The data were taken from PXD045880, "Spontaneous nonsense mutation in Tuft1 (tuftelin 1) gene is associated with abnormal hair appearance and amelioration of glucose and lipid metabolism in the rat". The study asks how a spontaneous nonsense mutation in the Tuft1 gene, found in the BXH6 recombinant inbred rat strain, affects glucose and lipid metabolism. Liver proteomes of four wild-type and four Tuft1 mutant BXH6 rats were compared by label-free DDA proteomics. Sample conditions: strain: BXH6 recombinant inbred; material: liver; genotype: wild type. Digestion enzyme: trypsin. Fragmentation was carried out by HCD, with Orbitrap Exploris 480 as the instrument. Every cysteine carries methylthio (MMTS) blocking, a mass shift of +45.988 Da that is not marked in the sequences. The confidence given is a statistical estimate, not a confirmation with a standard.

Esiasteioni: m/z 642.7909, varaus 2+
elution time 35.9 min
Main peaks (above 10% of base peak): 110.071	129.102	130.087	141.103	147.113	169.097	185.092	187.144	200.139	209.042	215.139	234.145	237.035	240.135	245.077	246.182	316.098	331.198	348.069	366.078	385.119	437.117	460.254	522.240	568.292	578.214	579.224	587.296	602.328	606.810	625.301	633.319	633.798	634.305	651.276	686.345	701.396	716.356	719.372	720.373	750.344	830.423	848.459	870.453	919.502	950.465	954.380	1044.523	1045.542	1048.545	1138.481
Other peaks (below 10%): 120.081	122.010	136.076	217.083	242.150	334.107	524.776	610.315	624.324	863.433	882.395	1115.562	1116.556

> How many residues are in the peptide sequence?
A total of 11 residues.

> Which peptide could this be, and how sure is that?
CSEAFVRDPSK
Confidence in the match: firm, 99%

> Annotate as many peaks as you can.
954.380 (b8), 331.198 (y3), 848.459 (y7), 147.113 (y1), 919.502 (y8), 129.102 (y1-H2O), 701.396 (y6), 234.145 (y2), 348.069 (b3-H2O), 602.328 (y5), 366.078 (b3), 237.035 (b2), 1048.545 (y9), 209.042 (a2), 130.087 (y1-NH3), 185.092 (internal PS), 437.117 (b4), 568.292 (y10(2+)), 460.254 (y8(2+)), 120.081 (immonium F), 524.776 (y9(2+)), 217.083 (internal SE), 122.010 (a1)

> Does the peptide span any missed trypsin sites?
1, namely after R7.

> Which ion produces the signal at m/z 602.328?
At m/z 602.328 the ion is y5, which denotes the last 5 residues (RDPSK), charge 1+.

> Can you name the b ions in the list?
b2, b3, b4 and b8.

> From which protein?
Carnitine O-palmitoyltransferase 2, mitochondrial (Cpt2, P18886), residues 512 to 522.